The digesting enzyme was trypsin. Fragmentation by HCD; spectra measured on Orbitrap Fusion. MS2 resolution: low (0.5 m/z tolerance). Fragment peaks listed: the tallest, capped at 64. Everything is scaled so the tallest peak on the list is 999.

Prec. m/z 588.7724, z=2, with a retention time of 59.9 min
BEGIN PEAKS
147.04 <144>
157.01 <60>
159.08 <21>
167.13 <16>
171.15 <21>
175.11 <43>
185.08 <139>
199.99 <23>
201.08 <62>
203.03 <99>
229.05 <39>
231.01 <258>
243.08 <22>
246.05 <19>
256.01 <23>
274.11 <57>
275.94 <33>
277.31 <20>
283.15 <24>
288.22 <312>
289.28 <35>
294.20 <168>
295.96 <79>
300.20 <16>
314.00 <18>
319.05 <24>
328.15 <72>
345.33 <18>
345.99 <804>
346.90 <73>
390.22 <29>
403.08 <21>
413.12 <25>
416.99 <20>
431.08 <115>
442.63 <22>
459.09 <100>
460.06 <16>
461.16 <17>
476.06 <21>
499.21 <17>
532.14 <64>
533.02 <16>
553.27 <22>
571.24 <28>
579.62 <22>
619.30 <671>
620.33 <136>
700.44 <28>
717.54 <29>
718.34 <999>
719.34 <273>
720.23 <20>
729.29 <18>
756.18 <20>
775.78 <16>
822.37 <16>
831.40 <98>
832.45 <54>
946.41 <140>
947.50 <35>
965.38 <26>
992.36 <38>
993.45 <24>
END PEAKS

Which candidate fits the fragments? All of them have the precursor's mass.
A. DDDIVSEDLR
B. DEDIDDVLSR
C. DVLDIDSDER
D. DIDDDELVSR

Pick A, DDDIVSEDLR.

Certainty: 99%
Fragment annotation:
- 157.01: y1-H2O
- 175.11: y1
- 203.03: a2
- 231.01: b2
- 288.22: y2
- 328.15: b3-H2O
- 345.99: b3
- 403.08: y3
- 431.08: a4
- 459.09: b4
- 460.06: b4 isotope
- 532.14: y4
- 533.02: y4 isotope
- 619.30: y5
- 620.33: y5 isotope
- 718.34: y6
- 719.34: y6 isotope
- 756.18: b7-H2O
- 831.40: y7
- 832.45: y7 isotope
- 946.41: y8
- 947.50: y8 isotope